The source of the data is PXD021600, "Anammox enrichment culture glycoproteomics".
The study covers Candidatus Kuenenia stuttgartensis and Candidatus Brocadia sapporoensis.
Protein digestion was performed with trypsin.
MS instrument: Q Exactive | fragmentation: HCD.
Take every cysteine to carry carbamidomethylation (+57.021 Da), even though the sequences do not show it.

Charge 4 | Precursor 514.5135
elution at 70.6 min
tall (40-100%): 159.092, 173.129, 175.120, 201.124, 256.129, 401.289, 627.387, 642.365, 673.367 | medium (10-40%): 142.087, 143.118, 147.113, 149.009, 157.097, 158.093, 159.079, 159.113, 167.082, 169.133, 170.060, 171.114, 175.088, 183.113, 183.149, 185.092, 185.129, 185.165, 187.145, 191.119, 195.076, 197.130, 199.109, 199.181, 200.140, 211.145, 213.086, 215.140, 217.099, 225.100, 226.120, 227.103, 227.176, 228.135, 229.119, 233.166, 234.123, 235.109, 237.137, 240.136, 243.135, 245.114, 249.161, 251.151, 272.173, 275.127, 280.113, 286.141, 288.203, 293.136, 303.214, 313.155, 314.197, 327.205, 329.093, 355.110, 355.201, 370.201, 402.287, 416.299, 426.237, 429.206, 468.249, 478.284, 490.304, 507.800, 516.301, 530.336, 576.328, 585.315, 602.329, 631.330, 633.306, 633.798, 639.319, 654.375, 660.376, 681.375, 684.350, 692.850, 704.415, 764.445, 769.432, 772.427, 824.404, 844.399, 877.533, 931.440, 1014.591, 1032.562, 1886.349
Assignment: (-17.03)-QTCFDLGVHHIHPELIR (very high)
Chemical formula: C92H139N27O25S | Calculated monoisotopic mass: 2054.0156 Da | Precursor mass error: +4.5 ppm | Bonds covered: 11 of 16 | Source protein: Ribonuclease Y (rny, Q1PVG9) | Residues: 303-319
Peak assignments:
mz,ion
158.093,y1-NH3
175.120,y1
185.092,a2
195.076,b2-H2O
213.086,b2
286.141,int DLG
288.203,y2
314.197,y5++
355.110,b3-H2O
401.289,y3
507.800,y8++
530.336,y4
576.328,y9++
627.387,y5
654.375,y11++
764.445,y6
877.533,y7
1014.591,y8